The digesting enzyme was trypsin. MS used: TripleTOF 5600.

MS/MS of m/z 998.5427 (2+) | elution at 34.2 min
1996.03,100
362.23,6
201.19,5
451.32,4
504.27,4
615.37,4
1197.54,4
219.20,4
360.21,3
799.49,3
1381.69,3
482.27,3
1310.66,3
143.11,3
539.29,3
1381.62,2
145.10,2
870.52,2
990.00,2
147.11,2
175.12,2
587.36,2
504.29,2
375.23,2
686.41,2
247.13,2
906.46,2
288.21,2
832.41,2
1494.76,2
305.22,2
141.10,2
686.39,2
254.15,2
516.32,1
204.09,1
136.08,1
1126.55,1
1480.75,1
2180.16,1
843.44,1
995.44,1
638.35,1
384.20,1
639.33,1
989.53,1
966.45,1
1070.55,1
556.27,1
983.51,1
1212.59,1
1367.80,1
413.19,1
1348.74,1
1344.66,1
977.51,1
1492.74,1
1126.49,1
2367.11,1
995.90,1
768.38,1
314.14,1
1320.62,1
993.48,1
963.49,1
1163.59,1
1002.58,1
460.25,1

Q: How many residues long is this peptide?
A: Its length is 16 residues.

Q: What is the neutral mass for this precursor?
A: 1995.071 Da, which is the difference m/z − 1.00728 multiplied by 2.

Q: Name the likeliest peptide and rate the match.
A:
1. [+304.2054]-GPGVALAMYNVDESIR (prob. 0.99)

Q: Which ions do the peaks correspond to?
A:
- b1, 362.23
- y3, 375.23
- y4, 504.27
- b3, 516.32
- b4, 615.37
- b5, 686.41
- b6, 799.49
- y7, 832.41
- b7, 870.52
- precursor-H2O 2+, 989.53
- precursor-NH3 2+, 990.00
- y10, 1197.54
- y11, 1310.66
- y12, 1381.69
- y13, 1480.75
- b12, 1492.74
- precursor, 1996.03

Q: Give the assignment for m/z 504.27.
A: The peak at m/z 504.27 comes from y4, that is, the last 4 residues (ESIR), charge 1+.